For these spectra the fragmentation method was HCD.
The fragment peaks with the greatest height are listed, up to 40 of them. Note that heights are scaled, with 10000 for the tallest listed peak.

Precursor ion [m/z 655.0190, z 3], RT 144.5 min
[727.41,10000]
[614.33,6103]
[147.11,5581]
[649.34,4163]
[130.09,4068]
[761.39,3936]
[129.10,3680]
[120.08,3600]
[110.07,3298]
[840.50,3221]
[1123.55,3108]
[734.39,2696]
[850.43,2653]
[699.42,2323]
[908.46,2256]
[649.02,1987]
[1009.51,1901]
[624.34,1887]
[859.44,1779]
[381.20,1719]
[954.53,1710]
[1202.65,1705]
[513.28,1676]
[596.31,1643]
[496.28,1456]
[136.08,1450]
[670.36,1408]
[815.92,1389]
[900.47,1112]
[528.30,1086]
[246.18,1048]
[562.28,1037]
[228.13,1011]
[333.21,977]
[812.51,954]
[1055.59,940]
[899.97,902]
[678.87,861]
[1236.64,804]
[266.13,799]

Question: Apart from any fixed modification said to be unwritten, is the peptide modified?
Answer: No modifications to list.

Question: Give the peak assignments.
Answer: y1 (147.11), y2 (246.18), y3 (333.21), y4 (496.28), y5 (624.34), y6 (761.39), y6(2+) (381.20), y7 (908.46), y8 (1009.51), y9 (1123.55), y9(2+) (562.28), y10 (1236.64), b4 (513.28), b5 (614.33), b6 (727.41), b7 (840.50), b8 (954.53), b9 (1055.59), b9(2+) (528.30), b10 (1202.65), b11(2+) (670.36), b12(2+) (734.39), b13(2+) (815.92), b14(2+) (859.44), y1-H2O (129.10), y1-NH3 (130.09), b5-H2O (596.31), b14-H2O(2+) (850.43), b15-H2O(2+) (899.97), a6 (699.42), precursor-H2O(3+) (649.02), precursor-NH3(3+) (649.34), int NI (228.13), int HQ (266.13), Imm-H (110.07), Imm-F (120.08), Imm-Y (136.08), b15-H2O(2+) 13C (900.47)

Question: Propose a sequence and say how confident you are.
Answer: RNIETIINTFHQYSVK
Probability: 0.99